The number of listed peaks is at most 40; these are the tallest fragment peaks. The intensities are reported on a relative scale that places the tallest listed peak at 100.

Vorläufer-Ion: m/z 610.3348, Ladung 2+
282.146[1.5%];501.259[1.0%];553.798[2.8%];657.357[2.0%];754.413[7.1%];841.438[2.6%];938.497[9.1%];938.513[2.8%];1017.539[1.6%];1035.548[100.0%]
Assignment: IAPPSPPLSQGR
Est. probability: 99%
Alternative assignments: n/a
Molecular formula: C54H90N16O16 | Explained intensity: 91% | Bonds covered: 6 of 11 | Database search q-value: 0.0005 | Observed mass: 1218.655 Da
Marked peaks: y(11) 2+ = 553.798, y(6) = 657.357, y(7) = 754.413, y(8) = 841.438, y(9) = 938.513, y(10)-H2O = 1017.539, y(10) = 1035.548

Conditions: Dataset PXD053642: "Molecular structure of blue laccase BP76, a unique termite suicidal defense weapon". Taxon: Neocapritermes taracua. The sample: material: purified blue laccase BP76 protein; extract: LysC and trypsin digest. Proteolysis: trypsin. The instrument used was timsTOF SCP.